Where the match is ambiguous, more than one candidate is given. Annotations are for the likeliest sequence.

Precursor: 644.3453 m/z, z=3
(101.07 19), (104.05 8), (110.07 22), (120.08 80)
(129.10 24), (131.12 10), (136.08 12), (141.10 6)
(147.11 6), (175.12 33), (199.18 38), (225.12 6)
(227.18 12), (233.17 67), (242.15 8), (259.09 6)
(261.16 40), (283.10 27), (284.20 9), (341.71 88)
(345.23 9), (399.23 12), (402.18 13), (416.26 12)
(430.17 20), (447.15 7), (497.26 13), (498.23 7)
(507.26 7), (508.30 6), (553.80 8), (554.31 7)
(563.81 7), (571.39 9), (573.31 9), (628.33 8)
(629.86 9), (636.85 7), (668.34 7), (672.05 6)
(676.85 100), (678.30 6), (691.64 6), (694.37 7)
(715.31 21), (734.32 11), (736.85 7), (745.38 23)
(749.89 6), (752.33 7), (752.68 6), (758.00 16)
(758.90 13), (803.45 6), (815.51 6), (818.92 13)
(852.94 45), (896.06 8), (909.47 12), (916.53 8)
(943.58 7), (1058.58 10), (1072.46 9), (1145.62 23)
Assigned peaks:
immonium M: 104.05
y1: 175.12
a2: 199.18
b2: 227.18
b3: 284.20
y3: 345.23
internal GMEE: 447.15
y5: 571.39
y10 2+: 573.31
y11 2+: 629.86
y12 2+: 694.37
y13-H2O 2+: 749.89
y13 2+: 758.90
y15 2+: 852.94
y16 2+: 909.47
y9: 1058.58
y10: 1145.62
Peptide candidates: {"ILGMEELSDEDKLIVAR": "99%"}
Modified residues: none; Explained intensity: 24%; Backbone bonds with an ion: 11 of 16; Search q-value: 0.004; Observed mass: 1930.014 Da

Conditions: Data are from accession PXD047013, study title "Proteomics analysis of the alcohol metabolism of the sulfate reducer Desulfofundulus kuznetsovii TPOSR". Sample origin: Desulfofundulus sp. TPOSR. Experimental condition: strain: TPOSR (DSM 110707); genome: GCF_011393055.1; material: cells; treatment: lactate (20 mM) as electron donor; time: mid-exponential phase. Peptides were produced with trypsin as the protease. How were the spectra acquired? On Orbitrap Exploris 480, using HCD.